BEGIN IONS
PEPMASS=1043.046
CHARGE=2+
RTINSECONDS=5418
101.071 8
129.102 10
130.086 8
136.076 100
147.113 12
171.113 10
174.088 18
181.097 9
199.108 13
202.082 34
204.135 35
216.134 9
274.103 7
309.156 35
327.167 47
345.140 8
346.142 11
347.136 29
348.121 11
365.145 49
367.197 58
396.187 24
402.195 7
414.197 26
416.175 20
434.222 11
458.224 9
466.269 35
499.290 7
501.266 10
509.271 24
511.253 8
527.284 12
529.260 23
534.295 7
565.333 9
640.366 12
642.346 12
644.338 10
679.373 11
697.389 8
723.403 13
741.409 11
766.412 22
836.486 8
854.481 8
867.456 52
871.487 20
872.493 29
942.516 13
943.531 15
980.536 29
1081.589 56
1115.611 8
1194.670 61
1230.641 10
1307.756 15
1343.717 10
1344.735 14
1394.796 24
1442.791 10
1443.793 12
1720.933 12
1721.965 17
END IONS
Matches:
1. NSYPTQSILTITSNVVYGK (almost certain, 99%)
Modified residues: none
Monoisotopic mass: 2084.0790 Da
Explained intensity: 69%
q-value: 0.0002
Protein: Formate acetyltransferase (plfB, Q189V5)
Precursor neutral mass: 2084.077 Da
Labelled peaks: 136.076 imm(Y), 1194.670 y11, 367.197 y3, 1081.589 y10, 867.456 y8, 365.145 b3, 327.167 int PTQ, 466.269 y4, 309.156 int PTQ-H2O, 204.135 y2, 202.082 b2, 980.536 y9, 347.136 b3-H2O, 414.197 int PTQS, 1394.796 y13, 766.412 y7, 174.088 a2, 1307.756 y12, 199.108 int PT, 942.516 y17 2+, 147.113 y1, 640.366 int PTQSIL, 527.284 int PTQSI, 1720.933 y16, 679.373 y6, 348.121 b3-NH3, 171.113 int PT-CO, 129.102 y1-H2O, 181.097 int PT-H2O, 565.333 y5, 130.086 y1-NH3, 101.071 imm(Q), 402.195 int TSNV

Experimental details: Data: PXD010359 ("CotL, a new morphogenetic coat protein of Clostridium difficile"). Sample species: Clostridioides difficile 630. The sample: strain: 630; material: spores; extract: total spore proteins, urea 8 M. enzyme=trypsin. Data were collected with HCD fragmentation on Q Exactive HF.